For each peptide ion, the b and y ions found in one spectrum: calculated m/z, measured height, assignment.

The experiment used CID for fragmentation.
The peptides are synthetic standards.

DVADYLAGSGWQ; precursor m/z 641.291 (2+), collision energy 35
<215.103, 5>[b2] <286.140, 7>[b3] <333.156, 6>[y2]
<390.177, 21>[y3] <401.167, 14>[b4] <477.209, 9>[y4]
<534.231, 76>[y5] <564.230, 53>[b5] <605.268, 100>[y6]
<677.314, 81>[b6] <718.352, 64>[y7] <748.351, 83>[b7]
<805.373, 20>[b8] <881.415, 28>[y8] <892.405, 49>[b9]
<949.426, 9>[b10] <996.442, 9>[y9] <1067.479, 6>[y10]
<1135.505, 85>[b11] <1166.548, 1>[y11]

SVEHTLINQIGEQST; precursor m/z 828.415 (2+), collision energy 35
<316.150, 1>[b3] <335.156, 5>[y3] <453.209, 2>[b4]
<464.199, 1>[y4] <511.767, 2>[b9^2] <521.220, 13>[y5]
<554.257, 5>[b5] <568.309, 2>[b10^2] <596.820, 2>[b11^2]
<634.304, 20>[y6] <661.341, 6>[b12^2] <667.341, 13>[b6]
<725.370, 24>[b13^2] <735.365, 3>[y13^2] <762.363, 21>[y7]
<768.886, 58>[b14^2] <780.425, 63>[b7] <876.406, 47>[y8]
<894.468, 17>[b8] <989.490, 9>[y9] <1022.527, 31>[b9]
<1102.574, 2>[y10] <1135.611, 100>[b10] <1192.632, 11>[b11]
<1203.622, 2>[y11] <1321.675, 23>[b12] <1340.680, 1>[y12]
<1449.733, 4>[b13] <1469.723, 1>[y13] <1536.765, 1>[b14]

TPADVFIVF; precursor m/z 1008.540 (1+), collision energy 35
<378.239, 1>[y3] <385.172, 4>[b4] <484.240, 8>[b5]
<525.307, 1>[y4] <624.376, 1>[y5] <631.309, 15>[b6]
<739.403, 1>[y6] <744.393, 52>[b7] <843.461, 100>[b8]
<907.492, 1>[y8]

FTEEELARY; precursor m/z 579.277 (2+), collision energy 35
<182.081, 7>[y1] <249.123, 21>[b2] <261.655, 1>[y4^2]
<326.177, 1>[y5^2] <338.182, 33>[y2] <378.166, 5>[b3]
<409.219, 44>[y3] <455.219, 5>[y7^2] <488.740, 100>[b8^2]
<505.743, 4>[y8^2] <507.209, 12>[b4] <522.303, 31>[y4]
<636.251, 9>[b5] <651.346, 29>[y5] <749.335, 12>[b6]
<780.389, 34>[y6] <820.372, 10>[b7] <909.431, 62>[y7]
<976.473, 32>[b8] <1010.479, 7>[y8]